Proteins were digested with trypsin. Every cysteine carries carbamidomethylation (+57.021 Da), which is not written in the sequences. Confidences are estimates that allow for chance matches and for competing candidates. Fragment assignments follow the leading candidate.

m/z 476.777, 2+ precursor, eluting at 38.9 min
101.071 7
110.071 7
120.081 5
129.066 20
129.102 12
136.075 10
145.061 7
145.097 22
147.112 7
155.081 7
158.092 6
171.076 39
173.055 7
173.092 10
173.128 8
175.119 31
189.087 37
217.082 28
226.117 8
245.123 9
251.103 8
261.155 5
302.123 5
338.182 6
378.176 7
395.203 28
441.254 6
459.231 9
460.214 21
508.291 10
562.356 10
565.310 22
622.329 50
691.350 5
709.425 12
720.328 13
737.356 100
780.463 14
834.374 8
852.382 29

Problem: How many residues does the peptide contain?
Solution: Number of residues: 9.

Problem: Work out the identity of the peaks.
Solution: 147.112 y(1); 562.356 y(5); 709.425 y(6); 780.463 y(7); 441.254 y(8)^2+; 173.092 b(2); 129.102 y(1)-H2O; 155.081 b(2)-H2O; 226.117 b(3)-H2O; 460.214 b(5)-H2O; 395.203 b(8)-NH3^2+; 145.097 a(2); 120.081 immonium F

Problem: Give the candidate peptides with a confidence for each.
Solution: ATAFSSLKK 99%

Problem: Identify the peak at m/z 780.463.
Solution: Ion y(7) is the peak at m/z 780.463: the last 7 residues (AFSSLKK), charge 1+.

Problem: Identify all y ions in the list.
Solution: y1, y5, y6, y7 and y8.

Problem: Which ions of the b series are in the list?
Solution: b2.

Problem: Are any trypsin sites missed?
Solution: Missed after K8; count 1.